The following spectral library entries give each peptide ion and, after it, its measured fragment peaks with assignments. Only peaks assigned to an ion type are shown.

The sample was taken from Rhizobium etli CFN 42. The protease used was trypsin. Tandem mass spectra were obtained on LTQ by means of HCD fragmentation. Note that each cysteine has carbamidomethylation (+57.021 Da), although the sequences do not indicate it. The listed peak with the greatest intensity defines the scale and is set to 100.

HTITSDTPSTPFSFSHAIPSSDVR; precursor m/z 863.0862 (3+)
(110.072, 42%) = imm H
(175.119, 21%) = y1
(211.119, 7%) = a2
(239.114, 67%) = b2
(274.188, 100%) = y2
(352.199, 11%) = b3
(655.306, 14%) = b6
(660.332, 90%) = y6
(738.343, 9%) = b7-H2O
(756.350, 14%) = b7
(773.418, 27%) = y7
(773.890, 19%) = y14++
(844.456, 32%) = y8
(857.082, 26%) = precursor-H2O+++
(907.922, 9%) = b17++
(908.424, 14%) = b17++ isotope
(916.454, 26%) = y17++
(964.462, 12%) = b18++
(966.980, 14%) = y18++
(981.522, 21%) = y9
(1023.474, 11%) = b10-H2O
(1041.482, 11%) = b10
(1068.009, 8%) = y20++
(1068.540, 22%) = y10
(1118.530, 13%) = y21++
(1157.538, 8%) = b22++
(1175.074, 15%) = y22++
(1215.615, 8%) = y11
(1302.658, 10%) = y12
(1546.772, 20%) = y14
Match confidence: 99%

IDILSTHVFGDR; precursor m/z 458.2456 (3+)
(110.072, 44%) = imm H
(120.081, 26%) = imm F
(158.093, 9%) = y1-NH3
(175.119, 85%) = y1
(199.181, 26%) = internal-IL-CO
(201.124, 99%) = a2
(227.176, 13%) = internal-IL
(229.119, 77%) = b2
(237.135, 9%) = internal-HV
(239.114, 11%) = internal-TH
(326.147, 11%) = internal-STH
(342.202, 15%) = b3
(347.168, 17%) = y3
(365.686, 49%) = y6++
(416.210, 20%) = y7++
(494.236, 71%) = y4
(516.268, 54%) = y9++
(572.810, 23%) = y10++
(593.304, 68%) = y5
(621.323, 7%) = y11-H2O++
(630.324, 31%) = y11++
(730.365, 44%) = y6
(831.413, 32%) = y7
(918.445, 100%) = y8
(1031.530, 34%) = y9
Match confidence: 99%

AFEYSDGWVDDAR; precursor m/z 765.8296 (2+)
(120.081, 33%) = imm F
(136.076, 13%) = imm Y
(175.119, 36%) = y1
(191.118, 85%) = a2
(219.113, 64%) = b2
(246.157, 53%) = y2
(277.119, 14%) = internal-FE
(348.156, 35%) = b3
(361.184, 19%) = y3
(476.211, 22%) = y4
(575.280, 34%) = y5
(761.358, 19%) = y6
(818.381, 67%) = y7
(933.407, 43%) = y8
(1020.440, 100%) = y9
(1183.502, 72%) = y10
(1312.545, 37%) = y11
Match confidence: 99%

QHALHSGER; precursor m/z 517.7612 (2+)
(110.072, 11%) = imm H
(112.087, 3%) = imm R-NH3
(175.119, 17%) = y1
(248.115, 19%) = b2-H2O
(249.099, 31%) = b2-NH3
(266.125, 5%) = b2
(319.152, 5%) = b3-H2O
(320.135, 23%) = b3-NH3
(337.163, 4%) = b3
(433.219, 4%) = b4-NH3
(448.217, 19%) = y4
(453.732, 9%) = y8++
(508.756, 90%) = precursor-H2O++
(509.252, 100%) = precursor-NH3++
(585.276, 39%) = y5
(698.362, 19%) = y6
(769.397, 58%) = y7
Match confidence: 99%

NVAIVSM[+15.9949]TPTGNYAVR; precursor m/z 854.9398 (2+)
(175.119, 30%) = y1
(185.129, 7%) = internal-AI
(186.124, 26%) = a2
(214.119, 69%) = b2
(257.161, 9%) = a3
(284.198, 7%) = internal-VAI
(285.156, 100%) = b3
(345.225, 11%) = y3
(370.246, 5%) = a4
(398.241, 41%) = b4
(480.750, 5%) = y9-H2O++
(497.309, 8%) = b5
(679.353, 8%) = y6
(877.454, 80%) = y8
(978.503, 37%) = y9
(1125.536, 17%) = y10
(1148.572, 52%) = y11-CH4SO
(1194.560, 9%) = y11-H2O
(1212.569, 67%) = y11
(1247.641, 50%) = y12-CH4SO
(1293.630, 6%) = y12-H2O
(1311.637, 56%) = y12
(1360.727, 11%) = y13-CH4SO
(1424.721, 12%) = y13
(1431.757, 8%) = y14-CH4SO
(1495.757, 8%) = y14
Match confidence: 99%

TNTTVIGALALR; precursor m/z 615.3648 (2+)
(175.119, 26%) = y1
(216.098, 33%) = b2
(288.203, 7%) = y2
(299.136, 7%) = b3-H2O
(317.146, 10%) = b3
(400.184, 18%) = b4-H2O
(472.326, 6%) = y4
(499.253, 13%) = b5-H2O
(543.363, 6%) = y5
(600.384, 67%) = y6
(713.468, 100%) = y7
(812.537, 41%) = y8
(913.585, 36%) = y9
(1014.634, 36%) = y10
Match confidence: 99%